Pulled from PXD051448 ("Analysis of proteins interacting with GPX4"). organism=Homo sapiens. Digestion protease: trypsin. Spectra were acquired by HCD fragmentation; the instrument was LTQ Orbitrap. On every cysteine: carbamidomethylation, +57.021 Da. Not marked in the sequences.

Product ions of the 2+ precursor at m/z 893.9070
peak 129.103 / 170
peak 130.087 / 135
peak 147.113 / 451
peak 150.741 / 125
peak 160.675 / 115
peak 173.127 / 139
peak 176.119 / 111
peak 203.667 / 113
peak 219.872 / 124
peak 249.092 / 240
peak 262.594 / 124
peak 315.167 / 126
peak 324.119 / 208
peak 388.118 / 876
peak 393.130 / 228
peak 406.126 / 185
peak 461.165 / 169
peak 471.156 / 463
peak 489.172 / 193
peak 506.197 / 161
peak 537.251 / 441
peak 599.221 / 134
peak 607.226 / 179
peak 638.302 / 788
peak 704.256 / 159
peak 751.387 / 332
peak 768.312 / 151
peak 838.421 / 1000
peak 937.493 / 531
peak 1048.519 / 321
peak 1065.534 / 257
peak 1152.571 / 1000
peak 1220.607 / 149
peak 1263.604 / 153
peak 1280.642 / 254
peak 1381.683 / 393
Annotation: 129.103 (y1-H2O), 130.087 (y1-NH3), 147.113 (y1), 249.092 (M(+15.99)T internal), 315.167 (SQV internal), 388.118 (b3-H2O), 393.130 (TCM internal), 406.126 (b3), 489.172 (b4-H2O), 537.251 (y4), 638.302 (y5), 704.256 (b6-H2O), 751.387 (y6), 838.421 (y7), 937.493 (y8), 1048.519 (y9-NH3), 1065.534 (y9), 1152.571 (y10), 1263.604 (y11-NH3), 1280.642 (y11), 1381.683 (y12)
Call: EEM(+15.99)TQSQVSITCMVK
Probability: 99%
Other candidates: none found
Molecular formula: C71H123N19O28S3
Mass error: +2.7 ppm
Bond coverage: 10 of 14
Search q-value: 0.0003
Observed mass: 1785.799 Da